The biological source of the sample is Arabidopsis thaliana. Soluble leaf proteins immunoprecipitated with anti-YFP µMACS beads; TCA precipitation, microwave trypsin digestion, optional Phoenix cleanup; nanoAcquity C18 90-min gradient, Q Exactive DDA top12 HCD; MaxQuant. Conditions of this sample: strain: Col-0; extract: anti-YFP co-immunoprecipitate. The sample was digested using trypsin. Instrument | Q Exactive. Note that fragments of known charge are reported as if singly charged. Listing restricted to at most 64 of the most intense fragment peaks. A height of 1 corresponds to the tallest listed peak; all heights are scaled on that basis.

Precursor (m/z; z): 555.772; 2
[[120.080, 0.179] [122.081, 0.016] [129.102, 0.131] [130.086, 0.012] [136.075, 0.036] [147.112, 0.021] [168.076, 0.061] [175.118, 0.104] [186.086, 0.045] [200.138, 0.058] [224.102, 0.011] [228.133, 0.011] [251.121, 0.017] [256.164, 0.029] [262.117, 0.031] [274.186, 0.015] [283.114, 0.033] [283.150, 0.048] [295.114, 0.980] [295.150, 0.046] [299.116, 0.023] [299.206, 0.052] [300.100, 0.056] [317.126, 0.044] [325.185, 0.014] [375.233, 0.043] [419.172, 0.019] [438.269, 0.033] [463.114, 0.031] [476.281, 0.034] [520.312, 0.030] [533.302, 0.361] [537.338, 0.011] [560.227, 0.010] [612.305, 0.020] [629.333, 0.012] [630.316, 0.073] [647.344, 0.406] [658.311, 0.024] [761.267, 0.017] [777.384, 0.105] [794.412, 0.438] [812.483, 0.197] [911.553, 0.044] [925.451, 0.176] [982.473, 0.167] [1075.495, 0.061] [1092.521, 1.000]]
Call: QGMFNGTTVR
Match probability: 99%
Modifications: none | Chemical formula: C46H75N15O15S | Monoisotopic mass: 1109.5288 Da | Residues whose order the peaks leave open: none
Ion assignments: 175.118: y1, 274.186: y2, 375.233: y3, 476.281: y4, 533.302: y5, 647.344: y6, 794.412: y7, 925.451: y8, 982.473: y9, 186.086: b2, 317.126: b3, 629.333: y6-H2O, 630.316: y6-NH3, 777.384: y7-NH3, 168.076: b2-H2O, 299.116: b3-H2O, 300.100: b3-NH3, 560.227: b5-H2O, 262.117: internal-FN, 120.080: imm. F